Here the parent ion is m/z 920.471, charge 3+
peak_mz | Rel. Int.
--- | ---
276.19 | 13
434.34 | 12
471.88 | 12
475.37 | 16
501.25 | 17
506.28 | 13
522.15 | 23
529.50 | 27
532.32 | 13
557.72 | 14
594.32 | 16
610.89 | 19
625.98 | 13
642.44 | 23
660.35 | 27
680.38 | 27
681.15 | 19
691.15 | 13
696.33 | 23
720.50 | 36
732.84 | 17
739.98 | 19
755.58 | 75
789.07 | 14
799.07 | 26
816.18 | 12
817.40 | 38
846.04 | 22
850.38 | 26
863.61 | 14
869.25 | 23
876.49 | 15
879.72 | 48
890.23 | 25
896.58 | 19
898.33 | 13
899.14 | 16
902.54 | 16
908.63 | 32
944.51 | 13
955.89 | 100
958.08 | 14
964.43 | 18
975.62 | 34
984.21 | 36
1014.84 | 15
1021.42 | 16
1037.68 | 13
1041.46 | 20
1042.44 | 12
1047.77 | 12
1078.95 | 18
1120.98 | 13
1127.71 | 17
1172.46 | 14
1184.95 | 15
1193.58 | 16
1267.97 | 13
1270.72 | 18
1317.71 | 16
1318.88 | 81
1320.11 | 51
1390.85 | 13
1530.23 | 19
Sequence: [+229.1629]-FQEDLISSAVAELNYGLC[+57.0215]LMTR
P(correct): 90%
PTMs: a TMT 6/10/11-plex tag on the N-terminus and carbamidomethylation on C18
Chemical formula: C118[13C]4H196N29[15N]O38S2
Calculated mass: 2758.3873 Da
Intensity explained: 23%
Bond coverage: 8 of 21
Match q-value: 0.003
Source protein: Transcriptional regulator QRICH1 (QRICH1, Q2TAL8)
Residues: 512-533
Observed mass: 2758.391 Da
Fragment matches:
mz,ion
276.19,y2
680.38,y5
696.33,b11++
817.40,b13++
850.38,y7
955.89,b15++
975.62,b6
984.21,b16++
1120.98,b18++
1127.71,y9
1390.85,b11

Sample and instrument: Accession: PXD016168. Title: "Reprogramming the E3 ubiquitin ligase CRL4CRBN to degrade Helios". The analysed material came from Homo sapiens. Sample details: run type: fraction series; strain: Jurkat; material: cells; health: T-cell acute lymphoblastic leukemia cell line; time: 4 hours; tmt channels: vehicle (DMSO) x3, ALV1 1 µM, ALV2 1 µM; fraction: 12. The peptides come from proteins digested with trypsin. Note that the data were acquired on Orbitrap Fusion Lumos with CID fragmentation. The fragment scans are low resolution (about ±0.5 m/z).